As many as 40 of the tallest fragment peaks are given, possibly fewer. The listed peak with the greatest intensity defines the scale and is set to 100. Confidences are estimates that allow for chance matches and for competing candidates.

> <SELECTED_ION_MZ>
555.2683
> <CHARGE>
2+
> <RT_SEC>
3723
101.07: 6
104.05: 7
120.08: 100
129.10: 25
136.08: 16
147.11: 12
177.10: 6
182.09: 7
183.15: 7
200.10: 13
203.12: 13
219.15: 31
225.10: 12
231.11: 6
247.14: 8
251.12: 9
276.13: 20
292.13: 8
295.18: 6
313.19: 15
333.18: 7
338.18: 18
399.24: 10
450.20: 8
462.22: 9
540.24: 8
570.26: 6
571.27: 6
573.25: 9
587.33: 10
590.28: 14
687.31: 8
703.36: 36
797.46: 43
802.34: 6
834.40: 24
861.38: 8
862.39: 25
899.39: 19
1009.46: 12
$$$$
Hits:
#1 AGFMLQEADK | 99%
Precursor error: -0.2 ppm
Intensity explained: 44%
Cleavages seen: 6 of 9
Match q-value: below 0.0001
Protein's organism: Mus musculus
Observed mass: 1108.522 Da
Marked peaks: y1 = 147.11, y3 = 333.18, y4 = 462.22, y5 = 590.28, y6 = 703.36, y7 = 834.40, b3 = 276.13, y1-H2O = 129.10, y5-NH3 = 573.25, a2 = 101.07, imm M = 104.05, imm F = 120.08

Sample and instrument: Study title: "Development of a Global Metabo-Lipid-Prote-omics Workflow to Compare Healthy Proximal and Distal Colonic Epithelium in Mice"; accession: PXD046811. Material from Mus musculus was analysed. The sample: genotype: wild type; health: healthy. Cleaved with trypsin. Run on Q Exactive HF-X, fragmented with HCD.